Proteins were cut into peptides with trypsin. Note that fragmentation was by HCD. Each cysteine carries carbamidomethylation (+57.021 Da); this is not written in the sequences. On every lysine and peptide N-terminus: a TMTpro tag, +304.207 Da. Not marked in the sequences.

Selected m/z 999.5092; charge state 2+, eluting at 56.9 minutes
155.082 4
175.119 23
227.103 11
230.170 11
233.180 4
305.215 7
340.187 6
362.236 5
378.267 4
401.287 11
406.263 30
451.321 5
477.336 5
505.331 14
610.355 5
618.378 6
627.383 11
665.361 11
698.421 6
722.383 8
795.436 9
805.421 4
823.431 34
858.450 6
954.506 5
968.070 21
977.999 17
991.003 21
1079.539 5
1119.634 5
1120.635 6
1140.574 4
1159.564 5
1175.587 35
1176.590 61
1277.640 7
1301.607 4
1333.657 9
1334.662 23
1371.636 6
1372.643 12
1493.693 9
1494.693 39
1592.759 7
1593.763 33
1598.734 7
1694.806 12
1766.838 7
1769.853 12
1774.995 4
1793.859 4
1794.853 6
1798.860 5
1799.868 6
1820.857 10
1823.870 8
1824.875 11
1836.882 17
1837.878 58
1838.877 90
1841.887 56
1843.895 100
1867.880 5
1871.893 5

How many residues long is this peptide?
15 amino acid residues.

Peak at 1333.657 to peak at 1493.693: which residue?
The gap amounts to 160.036; the matching residue is cysteine (C) with carbamidomethylation at residue mass 160.031.

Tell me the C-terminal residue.
Arginine, symbol R.

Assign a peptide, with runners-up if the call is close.
* TVCGTPGYCAPEILR, probability 99%

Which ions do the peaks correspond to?
y_1 at 175.119, y_3 at 401.287, y_5 at 627.383, y_6 at 698.421, y_7 at 858.450, y_10 at 1175.587, y_12 at 1333.657, y_13 at 1493.693, y_14 at 1592.759, b_1 at 406.263, b_2 at 505.331, b_3 at 665.361, b_4 at 722.383, b_5 at 823.431, b_8 at 1140.574, b_10 at 1371.636, y_5-NH3 at 610.355, b_5-H2O at 805.421, a_1 at 378.267, a_2 at 477.336, a_5 at 795.436, prec-NH3++ at 991.003, internal-PEI at 340.187, intact tag at 305.215